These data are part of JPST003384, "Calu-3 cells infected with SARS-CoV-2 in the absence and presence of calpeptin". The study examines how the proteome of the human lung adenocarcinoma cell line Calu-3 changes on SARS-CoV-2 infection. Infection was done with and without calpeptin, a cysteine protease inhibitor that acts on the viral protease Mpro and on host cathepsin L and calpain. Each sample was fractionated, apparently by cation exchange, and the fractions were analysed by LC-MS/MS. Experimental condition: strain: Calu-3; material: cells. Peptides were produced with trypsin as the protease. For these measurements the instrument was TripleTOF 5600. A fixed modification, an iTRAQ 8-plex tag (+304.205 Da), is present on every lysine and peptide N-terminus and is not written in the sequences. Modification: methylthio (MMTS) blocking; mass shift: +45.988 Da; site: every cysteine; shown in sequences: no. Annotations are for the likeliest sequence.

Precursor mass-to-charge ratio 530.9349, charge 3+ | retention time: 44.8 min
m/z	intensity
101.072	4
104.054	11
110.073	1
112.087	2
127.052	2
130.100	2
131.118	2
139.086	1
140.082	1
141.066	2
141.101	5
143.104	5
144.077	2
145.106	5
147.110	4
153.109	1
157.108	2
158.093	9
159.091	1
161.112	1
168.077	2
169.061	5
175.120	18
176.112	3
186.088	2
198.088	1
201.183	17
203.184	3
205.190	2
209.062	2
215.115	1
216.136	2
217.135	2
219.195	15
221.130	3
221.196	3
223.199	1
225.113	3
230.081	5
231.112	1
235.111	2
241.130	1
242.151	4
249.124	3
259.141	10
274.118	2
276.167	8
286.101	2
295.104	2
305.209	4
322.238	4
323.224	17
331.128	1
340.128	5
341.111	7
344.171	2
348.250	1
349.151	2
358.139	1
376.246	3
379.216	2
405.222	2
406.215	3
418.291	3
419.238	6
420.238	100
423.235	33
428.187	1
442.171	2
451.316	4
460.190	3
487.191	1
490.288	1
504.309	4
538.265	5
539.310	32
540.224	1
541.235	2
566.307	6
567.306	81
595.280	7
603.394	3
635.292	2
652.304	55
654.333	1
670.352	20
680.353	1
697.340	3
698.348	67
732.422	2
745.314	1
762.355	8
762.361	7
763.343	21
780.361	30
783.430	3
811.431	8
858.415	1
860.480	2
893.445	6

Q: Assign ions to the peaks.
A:
175.120  y1
276.167  y2
423.235  y3
538.265  y4
595.280  y5
652.304  y6
780.361  y7
893.445  y8
420.238  b1
567.306  b2
698.348  b3
811.431  b4
157.108  y1-H2O
158.093  y1-NH3
259.141  y2-NH3
405.222  y3-H2O
762.355  y7-H2O
763.343  y7-NH3
539.310  a2
670.352  a3
186.088  internal QG
221.130  internal FT-CO
231.112  internal FT-H2O
242.151  internal IQ
249.124  internal FT
101.072  imm Q
104.054  imm M
112.087  imm R-NH3

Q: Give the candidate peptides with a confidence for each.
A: DFMIQGGDFTR
Chance of being right: 99%

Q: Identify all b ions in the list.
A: b1, b2, b3 and b4.

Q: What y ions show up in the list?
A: y1, y2, y3, y4, y5, y6, y7 and y8.